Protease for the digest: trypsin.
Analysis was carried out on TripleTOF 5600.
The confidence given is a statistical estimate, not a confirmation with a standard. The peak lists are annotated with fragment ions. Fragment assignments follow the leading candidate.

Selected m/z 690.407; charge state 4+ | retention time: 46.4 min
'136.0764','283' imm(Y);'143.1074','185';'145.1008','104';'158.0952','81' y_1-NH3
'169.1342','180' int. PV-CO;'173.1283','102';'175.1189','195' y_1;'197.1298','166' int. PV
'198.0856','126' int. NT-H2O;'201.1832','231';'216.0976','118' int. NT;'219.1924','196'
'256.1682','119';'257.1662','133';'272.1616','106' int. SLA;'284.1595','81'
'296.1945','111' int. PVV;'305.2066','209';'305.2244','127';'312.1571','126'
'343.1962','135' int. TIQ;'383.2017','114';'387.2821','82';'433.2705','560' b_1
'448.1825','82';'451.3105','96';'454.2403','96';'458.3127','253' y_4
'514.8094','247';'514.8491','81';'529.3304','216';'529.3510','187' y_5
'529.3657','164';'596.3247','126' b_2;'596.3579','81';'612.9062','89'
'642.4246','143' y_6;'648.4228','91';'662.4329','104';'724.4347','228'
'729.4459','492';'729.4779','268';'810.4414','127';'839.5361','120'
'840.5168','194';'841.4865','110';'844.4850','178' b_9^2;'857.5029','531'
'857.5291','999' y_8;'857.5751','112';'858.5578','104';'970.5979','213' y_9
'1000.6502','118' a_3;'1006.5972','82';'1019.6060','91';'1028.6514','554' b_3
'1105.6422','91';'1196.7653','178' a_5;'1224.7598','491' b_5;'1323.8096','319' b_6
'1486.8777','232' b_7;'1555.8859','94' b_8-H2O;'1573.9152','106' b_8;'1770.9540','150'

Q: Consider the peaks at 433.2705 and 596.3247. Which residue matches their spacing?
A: The match is tyrosine (Y): gap 163.0542, residue mass 163.0633.

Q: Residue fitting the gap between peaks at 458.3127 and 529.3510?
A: It works out to 71.0383, which fits alanine (A) (residue mass 71.0371).

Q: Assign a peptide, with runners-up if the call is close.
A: [iTRAQ8plex]-QYK[iTRAQ8plex]PVVYSNTIQSLAAIVR [secure]

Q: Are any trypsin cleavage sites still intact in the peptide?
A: No.